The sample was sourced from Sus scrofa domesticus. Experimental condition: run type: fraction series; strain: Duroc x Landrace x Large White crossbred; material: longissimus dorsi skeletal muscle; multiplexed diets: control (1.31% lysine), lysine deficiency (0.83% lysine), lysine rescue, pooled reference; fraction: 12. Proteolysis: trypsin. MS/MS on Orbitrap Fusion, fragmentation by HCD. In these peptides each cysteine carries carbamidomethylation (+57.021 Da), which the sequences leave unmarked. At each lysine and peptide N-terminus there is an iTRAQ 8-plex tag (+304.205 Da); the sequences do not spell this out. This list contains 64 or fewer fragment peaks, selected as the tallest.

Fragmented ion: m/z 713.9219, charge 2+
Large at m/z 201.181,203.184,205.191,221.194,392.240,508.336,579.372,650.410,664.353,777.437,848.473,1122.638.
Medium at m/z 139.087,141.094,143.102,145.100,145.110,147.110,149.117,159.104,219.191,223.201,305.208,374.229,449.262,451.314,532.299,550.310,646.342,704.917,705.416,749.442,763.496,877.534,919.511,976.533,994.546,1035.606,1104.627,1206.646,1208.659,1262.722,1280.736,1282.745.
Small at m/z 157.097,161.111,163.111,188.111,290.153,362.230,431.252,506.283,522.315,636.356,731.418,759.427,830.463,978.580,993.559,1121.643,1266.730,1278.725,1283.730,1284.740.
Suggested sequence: SGTNIAAGK (prob. 99%)
Chemical formula: C47[13C]14H107N17[15N]2O19
Monoisotopic mass: 1425.8401 Da
Precursor error: -7.6 ppm
Matched intensity: 44%
Backbone bonds with an ion: 8 of 8
Neutral mass: 1425.829 Da
Cleavage: one end was not made by the enzyme
Peak labels: 664.353 (b4), 777.437 (b5), 848.473 (b6), 650.410 (y4), 508.336 (y2), 579.372 (y3), 392.240 (b1), 749.442 (a5), 919.511 (b7), 451.314 (y1), 449.262 (b2), 550.310 (b3), 976.533 (b8), 1035.606 (y8), 646.342 (b4-H2O), 763.496 (y5), 705.416 (prec-NH3 2+), 704.917 (prec-H2O 2+), 877.534 (y6), 532.299 (b3-H2O), 636.356 (a4), 522.315 (a3), 431.252 (b2-H2O), 759.427 (b5-H2O), 830.463 (b6-H2O), 978.580 (y7)